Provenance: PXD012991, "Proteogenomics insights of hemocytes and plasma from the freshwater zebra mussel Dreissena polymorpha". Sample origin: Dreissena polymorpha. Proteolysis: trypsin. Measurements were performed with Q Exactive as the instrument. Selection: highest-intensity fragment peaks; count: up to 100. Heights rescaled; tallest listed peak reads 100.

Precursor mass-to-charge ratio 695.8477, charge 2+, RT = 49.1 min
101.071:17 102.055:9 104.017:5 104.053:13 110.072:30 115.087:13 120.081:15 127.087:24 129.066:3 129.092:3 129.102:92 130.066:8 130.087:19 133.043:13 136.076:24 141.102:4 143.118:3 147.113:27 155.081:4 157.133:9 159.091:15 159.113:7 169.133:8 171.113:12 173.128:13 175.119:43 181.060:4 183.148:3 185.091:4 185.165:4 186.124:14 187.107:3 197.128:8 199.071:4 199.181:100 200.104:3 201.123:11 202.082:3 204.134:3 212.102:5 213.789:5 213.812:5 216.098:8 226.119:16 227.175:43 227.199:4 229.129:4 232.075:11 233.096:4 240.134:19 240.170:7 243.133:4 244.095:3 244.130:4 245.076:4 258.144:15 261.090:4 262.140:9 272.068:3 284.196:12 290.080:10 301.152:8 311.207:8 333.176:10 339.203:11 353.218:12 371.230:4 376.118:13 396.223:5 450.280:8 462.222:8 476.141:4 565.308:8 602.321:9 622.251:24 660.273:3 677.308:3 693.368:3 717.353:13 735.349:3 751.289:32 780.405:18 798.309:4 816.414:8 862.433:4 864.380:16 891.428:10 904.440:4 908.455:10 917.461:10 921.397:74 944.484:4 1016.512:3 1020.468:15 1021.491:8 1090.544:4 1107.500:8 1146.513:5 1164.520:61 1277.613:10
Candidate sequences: {"ILGSVGIEC[Carbamidomethyl]EADK": 0.99}
Modified residues: carbamidomethylation on C9
Formula: C58H99N15O22S
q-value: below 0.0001
Organism: Dreissena polymorpha
Observed mass: 1389.681 Da
Ions assigned: 199.181 (a2), 129.102 (y1-H2O), 921.397 (y8), 1164.520 (y11), 227.175 (b2), 751.289 (y6), 147.113 (y1), 622.251 (y5), 240.134 (LGS-H2O internal), 130.087 (y1-NH3), 864.380 (y7), 1020.468 (y9), 258.144 (LGS internal), 133.043 (immonium C(cam)), 284.196 (b3), 353.218 (b4-H2O), 333.176 (y3), 1277.613 (y12), 262.140 (y2), 102.055 (immonium E), 1107.500 (y10), 462.222 (y4), 301.152 (GSVG internal), 1146.513 (y11-H2O), 244.130 (y2-H2O), 371.230 (b4)